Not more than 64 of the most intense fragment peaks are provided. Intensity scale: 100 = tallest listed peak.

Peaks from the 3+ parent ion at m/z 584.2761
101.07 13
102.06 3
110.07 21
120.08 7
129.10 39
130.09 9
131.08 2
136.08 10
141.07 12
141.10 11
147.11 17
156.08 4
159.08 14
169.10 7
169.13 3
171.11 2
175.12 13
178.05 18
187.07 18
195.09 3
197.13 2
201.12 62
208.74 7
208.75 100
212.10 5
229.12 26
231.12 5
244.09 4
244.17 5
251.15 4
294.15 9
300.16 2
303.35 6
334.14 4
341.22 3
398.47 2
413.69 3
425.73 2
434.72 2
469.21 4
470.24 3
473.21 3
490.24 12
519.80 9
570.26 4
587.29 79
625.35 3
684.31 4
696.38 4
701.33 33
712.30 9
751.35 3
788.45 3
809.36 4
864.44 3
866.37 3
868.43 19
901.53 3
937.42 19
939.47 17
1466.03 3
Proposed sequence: ADLSNHGNQLNPNNSR - 0.90
Formula: C69H111N27O27
Monoisotopic mass: 1749.8143 Da
Matched intensity: 35%
Bond coverage: 8 of 15
Order not shown by the fragments: A1-D2, S4-N8, N13-S15
What each peak is: {"101.07": "imm. Q", "110.07": "imm. H", "159.08": "a2", "175.12": "y1", "187.07": "b2", "294.15": "y5^2", "300.16": "b3", "469.21": "b9^2", "470.24": "int NQLN", "473.21": "y4-NH3", "490.24": "y4", "570.26": "y5-NH3", "587.29": "y5", "684.31": "y6-NH3", "701.33": "y6", "809.36": "b8", "937.42": "b9"}

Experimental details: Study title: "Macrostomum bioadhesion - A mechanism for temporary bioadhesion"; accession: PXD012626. organism=Macrostomum lignano. Recorded for this sample: strain: DV1; material: tail tissue; extract: deglycosylated. Proteolysis: trypsin. Data were collected with HCD fragmentation on Q Exactive.